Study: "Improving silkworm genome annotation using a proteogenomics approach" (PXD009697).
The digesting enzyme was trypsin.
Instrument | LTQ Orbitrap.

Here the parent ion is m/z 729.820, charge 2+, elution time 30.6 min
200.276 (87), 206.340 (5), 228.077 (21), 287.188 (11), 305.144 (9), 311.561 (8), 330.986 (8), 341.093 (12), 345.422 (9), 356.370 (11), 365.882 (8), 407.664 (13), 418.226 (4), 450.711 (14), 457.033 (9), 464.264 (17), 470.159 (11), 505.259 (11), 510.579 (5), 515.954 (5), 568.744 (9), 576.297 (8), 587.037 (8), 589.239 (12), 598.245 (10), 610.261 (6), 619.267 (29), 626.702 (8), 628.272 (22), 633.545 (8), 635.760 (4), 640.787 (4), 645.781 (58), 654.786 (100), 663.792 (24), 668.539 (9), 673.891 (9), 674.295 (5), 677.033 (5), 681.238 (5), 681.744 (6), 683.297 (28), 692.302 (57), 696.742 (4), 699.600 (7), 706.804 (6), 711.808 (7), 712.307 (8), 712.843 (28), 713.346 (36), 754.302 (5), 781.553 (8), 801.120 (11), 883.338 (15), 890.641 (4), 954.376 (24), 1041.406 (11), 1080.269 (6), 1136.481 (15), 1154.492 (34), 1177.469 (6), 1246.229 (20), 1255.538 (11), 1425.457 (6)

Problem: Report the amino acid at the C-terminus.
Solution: Glycine [G].

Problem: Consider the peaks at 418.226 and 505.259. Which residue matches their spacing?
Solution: Taking the difference yields 87.033, in agreement with serine (S), residue mass 87.032.

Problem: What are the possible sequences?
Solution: DLDHSDAEASITAGG - 99%

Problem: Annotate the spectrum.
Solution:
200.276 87 n/a
206.340 5 n/a
228.077 21 n/a
287.188 11 n/a
305.144 9 y4
311.561 8 n/a
330.986 8 n/a
341.093 12 n/a
345.422 9 n/a
356.370 11 n/a
365.882 8 n/a
407.664 13 n/a
418.226 4 y5
450.711 14 n/a
457.033 9 n/a
464.264 17 n/a
470.159 11 n/a
505.259 11 y6
510.579 5 n/a
515.954 5 n/a
568.744 9 b11-H2O(2+)
576.297 8 y7
587.037 8 n/a
589.239 12 n/a
598.245 10 n/a
610.261 6 n/a
619.267 29 b12-H2O(2+)
626.702 8 n/a
628.272 22 b12(2+)
633.545 8 n/a
635.760 4 n/a
640.787 4 n/a
645.781 58 n/a
654.786 100 b13-H2O(2+)
663.792 24 b13(2+)
668.539 9 n/a
673.891 9 n/a
674.295 5 n/a
677.033 5 n/a
681.238 5 n/a
681.744 6 n/a
683.297 28 b14-H2O(2+)
692.302 57 b14(2+)
696.742 4 n/a
699.600 7 n/a
706.804 6 n/a
711.808 7 n/a
712.307 8 n/a
712.843 28 n/a
713.346 36 n/a
754.302 5 b7
781.553 8 n/a
801.120 11 n/a
883.338 15 b8
890.641 4 n/a
954.376 24 b9
1041.406 11 b10
1080.269 6 n/a
1136.481 15 b11-H2O
1154.492 34 b11
1177.469 6 n/a
1246.229 20 n/a
1255.538 11 b12
1425.457 6 n/a

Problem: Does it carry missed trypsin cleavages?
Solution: There are none.

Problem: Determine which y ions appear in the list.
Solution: y4, y5, y6 and y7.

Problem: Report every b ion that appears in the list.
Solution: b7, b8, b9, b10, b11, b12, b13 and b14.